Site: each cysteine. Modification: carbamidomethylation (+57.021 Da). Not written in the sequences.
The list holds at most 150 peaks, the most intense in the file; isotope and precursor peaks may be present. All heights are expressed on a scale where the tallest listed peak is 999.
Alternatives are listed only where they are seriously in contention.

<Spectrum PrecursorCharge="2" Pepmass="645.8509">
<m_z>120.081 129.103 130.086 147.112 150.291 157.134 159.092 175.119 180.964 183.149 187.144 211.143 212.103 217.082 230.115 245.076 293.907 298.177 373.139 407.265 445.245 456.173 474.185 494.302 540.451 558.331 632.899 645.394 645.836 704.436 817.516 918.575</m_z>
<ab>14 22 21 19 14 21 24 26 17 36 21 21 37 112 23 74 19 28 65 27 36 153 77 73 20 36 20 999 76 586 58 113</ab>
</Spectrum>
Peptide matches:
* DEQTIPISFIK: 0.99
Calculated monoisotopic mass: 1289.6867 Da; Mass error: +0.4 ppm; Matched intensity: 56%; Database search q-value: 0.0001; Measured neutral mass: 1289.687 Da; Residues whose order the peaks leave open: D1-E2, P6-I7, F9-I10
Assigned peaks: 120.081 immonium F, 129.103 y1-H2O+, 130.086 y1-NH3+, 147.112 y1+, 183.149 IP-CO internal, 211.143 IP internal, 212.103 QT-H2O internal, 217.082 a2+, 230.115 QT internal, 245.076 b2+, 298.177 PIS internal, 373.139 b3+, 407.265 y3+, 445.245 PISF internal, 456.173 b4-H2O+, 474.185 b4+, 494.302 y4+, 558.331 PISFI internal, 704.436 y6+, 817.516 y7+, 918.575 y8+

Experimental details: The study covers Spodoptera frugiperda and Trichoplusia ni. Cleavage enzyme: trypsin. The software merged each recognised isotope cluster into one peak at charge 1.